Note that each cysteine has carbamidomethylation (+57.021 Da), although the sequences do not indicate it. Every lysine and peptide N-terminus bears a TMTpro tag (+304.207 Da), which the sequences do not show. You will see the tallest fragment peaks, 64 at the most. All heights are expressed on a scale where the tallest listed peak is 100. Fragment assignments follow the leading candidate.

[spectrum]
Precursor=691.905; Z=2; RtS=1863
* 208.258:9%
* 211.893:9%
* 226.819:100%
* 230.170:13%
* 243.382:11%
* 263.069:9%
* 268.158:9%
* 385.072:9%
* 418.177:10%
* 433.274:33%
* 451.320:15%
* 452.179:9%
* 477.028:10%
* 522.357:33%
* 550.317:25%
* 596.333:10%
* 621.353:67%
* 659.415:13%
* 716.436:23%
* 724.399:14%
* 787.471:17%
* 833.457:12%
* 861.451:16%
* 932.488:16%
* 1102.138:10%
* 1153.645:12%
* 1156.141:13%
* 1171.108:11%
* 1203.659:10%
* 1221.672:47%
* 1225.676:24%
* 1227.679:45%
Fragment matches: y1 = 451.320, y2 = 522.357, y3 = 659.415, y4 = 716.436, y5 = 787.471, b1 = 433.274, b2 = 596.333, b4 = 724.399, b5 = 861.451, b6 = 932.488, a5 = 833.457
Candidates:
- QYAGHAK - 99%
Chemical formula: C50[13C]14H101N13[15N]4O16
Theoretical neutral mass: 1381.7963 Da
Matched intensity: 30%
Backbone bonds with an ion: 6 of 6
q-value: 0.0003
Measured neutral mass: 1381.795 Da

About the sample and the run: Digestion: trypsin. Tandem mass spectra were obtained on Orbitrap Fusion Lumos.